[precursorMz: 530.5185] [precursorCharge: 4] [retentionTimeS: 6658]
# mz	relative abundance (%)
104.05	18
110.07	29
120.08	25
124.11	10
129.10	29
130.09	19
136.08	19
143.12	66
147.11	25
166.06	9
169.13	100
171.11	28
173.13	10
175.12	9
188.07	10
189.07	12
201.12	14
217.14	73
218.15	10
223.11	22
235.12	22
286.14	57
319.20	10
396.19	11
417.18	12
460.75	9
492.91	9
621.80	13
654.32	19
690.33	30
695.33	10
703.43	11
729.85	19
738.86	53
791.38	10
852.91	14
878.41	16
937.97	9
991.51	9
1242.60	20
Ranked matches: {"IMGLDLPHGGHLSHGFMTAK": "firm"}
Mods: none; Theoretical neutral mass: 2118.0503 Da; Matched intensity: 76%; Backbone bonds with an ion: 12 of 19; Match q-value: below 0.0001; Observed mass: 2118.045 Da; Residues the ladder does not order: I1-M2, G3-L4, D5-L6, H11-L12, G15-M17
Labelled peaks: {"a2": 217.14, "int(GL-CO)": 143.12, "int(GLD)": 286.14, "y14²⁺": 738.86, "y13²⁺": 690.33, "imm H": 110.07, "y1-H2O": 129.10, "int(GL)": 171.11, "imm F": 120.08, "y1": 147.11, "int(PH)": 235.12, "y12": 1242.60, "y1-NH3": 130.09, "y6": 654.32, "y14-H2O²⁺": 729.85, "imm M": 104.05, "y8": 878.41, "y16²⁺": 852.91, "y2-NH3": 201.12, "y12²⁺": 621.80, "int(MGLD)": 417.18, "int(MG)": 189.07, "y7²⁺": 396.19, "y7": 791.38, "y2": 218.15, "y3": 319.20, "b10": 991.51, "y18²⁺": 937.97, "y14³⁺": 492.91}

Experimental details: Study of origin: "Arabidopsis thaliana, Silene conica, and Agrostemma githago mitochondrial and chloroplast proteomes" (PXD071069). The study asks how loss of mitochondrial tRNA and ribosomal protein genes has reshaped the mitochondrial translation machinery, by comparing proteomes of purified mitochondria, purified chloroplasts and total leaf tissue across flowering plants with different mitochondrial gene content. Two biological replicates were taken per species and sample type. This subset holds the Arabidopsis thaliana purified chloroplast replicates. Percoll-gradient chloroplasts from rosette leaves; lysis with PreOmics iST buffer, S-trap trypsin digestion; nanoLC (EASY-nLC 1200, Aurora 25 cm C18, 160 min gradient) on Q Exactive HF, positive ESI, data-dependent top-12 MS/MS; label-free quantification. Experimental condition: organism: Arabidopsis thaliana; strain: Col-0; material: purified chloroplasts from rosette leaves; time: about 9 weeks after sowing; medium: potting mix, short day (10 h light); extract: PreOmics iST lysis, S-trap tryptic digest. Proteolytic enzyme: trypsin. Instrument and fragmentation method: Q Exactive HF, HCD.